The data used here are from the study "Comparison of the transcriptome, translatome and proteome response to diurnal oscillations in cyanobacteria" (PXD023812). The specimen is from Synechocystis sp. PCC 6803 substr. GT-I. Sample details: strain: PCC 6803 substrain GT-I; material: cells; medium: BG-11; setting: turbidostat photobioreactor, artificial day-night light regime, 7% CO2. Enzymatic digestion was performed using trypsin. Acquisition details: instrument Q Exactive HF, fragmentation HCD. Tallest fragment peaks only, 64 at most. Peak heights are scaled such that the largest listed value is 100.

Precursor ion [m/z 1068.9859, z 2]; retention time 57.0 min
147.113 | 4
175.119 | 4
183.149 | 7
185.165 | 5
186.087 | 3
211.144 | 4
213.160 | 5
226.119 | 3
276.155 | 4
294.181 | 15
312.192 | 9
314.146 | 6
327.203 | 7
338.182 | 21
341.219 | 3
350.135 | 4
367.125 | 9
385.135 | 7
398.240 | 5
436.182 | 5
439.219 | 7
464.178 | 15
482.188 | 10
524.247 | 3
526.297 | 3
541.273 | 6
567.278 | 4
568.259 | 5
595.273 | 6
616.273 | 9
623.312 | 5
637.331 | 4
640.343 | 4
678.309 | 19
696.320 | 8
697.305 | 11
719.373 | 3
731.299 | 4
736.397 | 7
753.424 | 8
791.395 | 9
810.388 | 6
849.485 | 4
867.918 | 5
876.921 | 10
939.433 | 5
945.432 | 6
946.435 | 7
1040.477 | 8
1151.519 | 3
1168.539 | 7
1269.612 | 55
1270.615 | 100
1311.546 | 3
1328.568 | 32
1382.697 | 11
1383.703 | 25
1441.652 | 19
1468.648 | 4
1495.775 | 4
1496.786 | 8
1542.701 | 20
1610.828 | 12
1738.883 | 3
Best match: [-17.0265]-QGESPLTLC[+57.0215]QTEIEEYEK
Probability: 0.99
Modified residues: cyclisation to pyroglutamate on the N-terminus and carbamidomethylation on C9
Molecular formula: C91H141N21O36S
Matched intensity: 41%
Bonds covered: 14 of 17
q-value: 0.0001
Order taken from the database: Q1-S4
Ions assigned: {"147.11": "y1", "276.16": "y2", "294.18": "int PLT-H2O", "312.19": "int PLT", "367.13": "b4-H2O", "385.14": "b4", "439.22": "y3", "464.18": "b5-H2O", "482.19": "b5", "567.28": "a6", "568.26": "y4", "595.27": "b6", "678.31": "b7-H2O", "696.32": "b7", "697.31": "y5", "791.40": "b8-H2O", "810.39": "y6", "867.92": "y14-H2O²⁺", "876.92": "y14²⁺", "939.43": "y7", "1040.48": "y8", "1151.52": "y9-NH3", "1168.54": "y9", "1311.55": "y10-NH3", "1328.57": "y10", "1441.65": "y11", "1542.70": "y12"}
Further peaks fit a co-eluting peptide: IVNAQNLLPQVTIDYDYR (2+), giving y1 175.12, b2 213.16, b3 327.20, y2 338.18, b4 398.24, b5 526.30, y4 616.27, b6 640.34, y5 731.30, b7 753.42, y7 945.43, y10 1269.61, y11 1382.70, y12 1495.78